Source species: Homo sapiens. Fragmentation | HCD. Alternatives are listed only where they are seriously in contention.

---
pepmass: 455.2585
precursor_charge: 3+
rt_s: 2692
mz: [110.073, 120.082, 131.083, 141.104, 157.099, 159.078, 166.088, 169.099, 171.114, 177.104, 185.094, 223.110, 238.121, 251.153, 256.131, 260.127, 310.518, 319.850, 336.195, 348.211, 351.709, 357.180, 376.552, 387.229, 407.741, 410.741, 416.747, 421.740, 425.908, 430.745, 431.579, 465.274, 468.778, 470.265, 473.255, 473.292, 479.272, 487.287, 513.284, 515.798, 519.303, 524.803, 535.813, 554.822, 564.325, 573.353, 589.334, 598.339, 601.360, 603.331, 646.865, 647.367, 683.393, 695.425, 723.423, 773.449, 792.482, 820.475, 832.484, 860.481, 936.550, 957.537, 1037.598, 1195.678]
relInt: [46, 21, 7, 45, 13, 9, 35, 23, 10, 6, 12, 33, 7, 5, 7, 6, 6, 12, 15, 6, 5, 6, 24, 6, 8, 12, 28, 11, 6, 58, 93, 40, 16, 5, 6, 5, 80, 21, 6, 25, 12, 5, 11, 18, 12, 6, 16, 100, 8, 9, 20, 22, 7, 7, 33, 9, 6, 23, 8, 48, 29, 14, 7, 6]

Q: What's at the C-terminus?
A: Residue: phenylalanine (F).

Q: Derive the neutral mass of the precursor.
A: 1362.754 Da, where the mass equals 3 times (m/z − 1.00728).

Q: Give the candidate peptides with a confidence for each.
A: {"APSATPRPLHLGF": "firm, 99%"}

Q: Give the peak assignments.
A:
y11^2+	598.339
y12^3+	431.579
immonium H	110.073
a2	141.104
y1	166.088
y2	223.110
y8	936.550
b2	169.099
y12^2+ iso1	647.367
immonium F	120.082
y12^2+	646.865
y10^2+	554.822
y11-H2O^2+	589.334
y8^2+	468.778
y3	336.195
y9^2+	519.303
PRPLH internal	601.360
b3-H2O	238.121
y9	1037.598
y6	683.393
b3	256.131
PSAT internal	357.180
y11	1195.678
SAT internal	260.127
y4	473.255